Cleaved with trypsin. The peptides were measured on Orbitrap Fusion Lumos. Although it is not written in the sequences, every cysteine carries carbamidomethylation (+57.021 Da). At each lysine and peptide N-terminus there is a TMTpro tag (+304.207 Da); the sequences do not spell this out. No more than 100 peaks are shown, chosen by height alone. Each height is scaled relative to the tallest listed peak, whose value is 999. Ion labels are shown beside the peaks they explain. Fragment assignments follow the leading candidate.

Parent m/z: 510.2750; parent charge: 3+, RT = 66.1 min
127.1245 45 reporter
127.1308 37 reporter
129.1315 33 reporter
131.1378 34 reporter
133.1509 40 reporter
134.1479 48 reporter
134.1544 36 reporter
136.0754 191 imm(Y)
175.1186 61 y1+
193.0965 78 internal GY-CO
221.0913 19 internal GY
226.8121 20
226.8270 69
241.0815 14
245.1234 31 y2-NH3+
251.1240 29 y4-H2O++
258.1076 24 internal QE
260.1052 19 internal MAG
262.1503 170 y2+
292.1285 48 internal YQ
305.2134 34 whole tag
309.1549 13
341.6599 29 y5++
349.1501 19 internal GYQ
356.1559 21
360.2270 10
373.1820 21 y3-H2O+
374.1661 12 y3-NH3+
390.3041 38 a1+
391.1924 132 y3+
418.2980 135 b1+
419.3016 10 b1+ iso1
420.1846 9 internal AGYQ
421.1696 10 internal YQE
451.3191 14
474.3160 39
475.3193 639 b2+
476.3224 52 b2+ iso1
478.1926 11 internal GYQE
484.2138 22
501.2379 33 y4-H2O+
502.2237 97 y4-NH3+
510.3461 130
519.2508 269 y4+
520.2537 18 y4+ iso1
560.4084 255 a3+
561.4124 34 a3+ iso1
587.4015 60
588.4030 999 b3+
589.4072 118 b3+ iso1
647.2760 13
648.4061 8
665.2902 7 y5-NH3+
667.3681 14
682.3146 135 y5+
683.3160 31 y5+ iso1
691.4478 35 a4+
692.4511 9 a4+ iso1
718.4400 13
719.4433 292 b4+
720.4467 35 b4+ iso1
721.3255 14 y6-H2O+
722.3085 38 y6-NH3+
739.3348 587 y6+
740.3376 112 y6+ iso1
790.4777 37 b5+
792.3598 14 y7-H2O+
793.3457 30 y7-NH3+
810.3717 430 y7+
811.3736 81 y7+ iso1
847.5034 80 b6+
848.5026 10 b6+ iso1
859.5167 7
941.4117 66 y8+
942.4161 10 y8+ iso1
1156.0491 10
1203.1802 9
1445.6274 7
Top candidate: LGLMAGYQESR
Chance of being right: 0.99
Modified residues: only the fixed ones | Elemental formula: C60[13C]7H110N16[15N]2O20S | Error: -0.5 ppm | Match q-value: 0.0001 | Measured neutral mass: 1527.803 Da